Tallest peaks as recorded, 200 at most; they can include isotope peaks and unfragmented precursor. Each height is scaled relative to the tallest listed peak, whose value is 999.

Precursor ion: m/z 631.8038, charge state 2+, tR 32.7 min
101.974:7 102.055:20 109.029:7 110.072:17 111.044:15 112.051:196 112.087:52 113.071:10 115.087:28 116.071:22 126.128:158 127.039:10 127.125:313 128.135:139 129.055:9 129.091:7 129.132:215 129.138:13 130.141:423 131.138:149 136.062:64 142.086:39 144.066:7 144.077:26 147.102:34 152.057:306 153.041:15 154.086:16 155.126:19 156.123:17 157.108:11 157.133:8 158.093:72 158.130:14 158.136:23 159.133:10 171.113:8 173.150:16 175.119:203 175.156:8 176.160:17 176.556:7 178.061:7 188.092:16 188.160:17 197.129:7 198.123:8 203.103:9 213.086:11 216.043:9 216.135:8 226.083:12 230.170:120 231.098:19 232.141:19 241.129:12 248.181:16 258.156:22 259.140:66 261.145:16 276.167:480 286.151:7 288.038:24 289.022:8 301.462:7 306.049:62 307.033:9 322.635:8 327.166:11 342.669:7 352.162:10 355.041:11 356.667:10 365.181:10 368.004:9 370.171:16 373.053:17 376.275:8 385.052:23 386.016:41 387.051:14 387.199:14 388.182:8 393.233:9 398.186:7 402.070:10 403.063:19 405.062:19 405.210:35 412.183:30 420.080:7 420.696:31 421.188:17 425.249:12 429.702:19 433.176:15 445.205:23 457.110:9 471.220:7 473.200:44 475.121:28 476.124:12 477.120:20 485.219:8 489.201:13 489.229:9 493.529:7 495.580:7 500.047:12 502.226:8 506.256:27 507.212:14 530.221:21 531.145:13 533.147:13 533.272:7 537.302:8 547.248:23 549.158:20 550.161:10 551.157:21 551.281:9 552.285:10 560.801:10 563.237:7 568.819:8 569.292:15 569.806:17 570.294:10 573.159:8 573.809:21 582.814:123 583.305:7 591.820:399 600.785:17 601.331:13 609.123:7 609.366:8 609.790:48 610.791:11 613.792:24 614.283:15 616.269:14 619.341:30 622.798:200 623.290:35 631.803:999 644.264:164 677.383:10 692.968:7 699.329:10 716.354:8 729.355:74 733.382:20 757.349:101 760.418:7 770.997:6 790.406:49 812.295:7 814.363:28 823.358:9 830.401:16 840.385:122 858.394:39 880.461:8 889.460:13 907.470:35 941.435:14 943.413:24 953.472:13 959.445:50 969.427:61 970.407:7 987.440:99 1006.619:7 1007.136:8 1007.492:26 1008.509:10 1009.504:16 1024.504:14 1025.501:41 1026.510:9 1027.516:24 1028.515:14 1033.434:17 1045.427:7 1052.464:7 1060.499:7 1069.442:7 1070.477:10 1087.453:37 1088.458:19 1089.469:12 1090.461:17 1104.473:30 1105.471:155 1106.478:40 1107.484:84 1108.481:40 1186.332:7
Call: [TMT6plex]-Y[Phospho]GNLTETR, confident, 99%
PTMs: a TMT 6/10/11-plex tag on the N-terminus and phosphorylation on Y1
Calculated monoisotopic mass: 1261.5907 Da
Cleavages seen: 7 of 7
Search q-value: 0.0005
Species: Homo sapiens
What each peak is: 102.055 immonium E, 112.087 immonium R-NH3, 126.128 reporter ion, 127.125 reporter ion, 128.135 reporter ion, 129.132 reporter ion, 129.138 reporter ion, 130.141 reporter ion, 131.138 reporter ion, 157.108 y1-H2O+, 158.093 y1-NH3+, 175.119 y1+, 203.103 int(TE-CO), 213.086 int(TE-H2O), 216.043 immonium Y(ph), 230.170 tag ion, 231.098 int(TE), 258.156 y2-H2O+, 259.140 y2-NH3+, 276.167 y2+, 387.199 y3-H2O+, 388.182 y3-NH3+, 405.210 y3+, 445.205 a1+, 473.200 b1+, 489.229 y4-NH3+, 502.226 a2+, 506.256 y4+, 530.221 b2+, 582.814 p-H3PO4++, 601.331 y5-H2O+, 616.269 a3+, 619.341 y5+, 622.798 p-H2O++, 623.290 p-NH3++, 631.803 p++, 644.264 b3+, 716.354 y6-NH3+, 729.355 a4+, 733.382 y6+, 757.349 b4+, 790.406 y7+, 830.401 a5+, 840.385 b5-H2O+, 858.394 b5+, 959.445 a6+, 969.427 b6-H2O+, 970.407 b6-NH3+, 987.440 b6+, 1070.477 b7-H2O+

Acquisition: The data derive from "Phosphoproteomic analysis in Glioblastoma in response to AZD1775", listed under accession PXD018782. Species of origin: Homo sapiens. Experimental condition: strain: patient-derived xenograft line GBM22; material: glioblastoma xenograft tumour tissue; health: glioblastoma; method: TMT6plex labelling. The proteins underwent trypsin digestion. Fragmentation | HCD.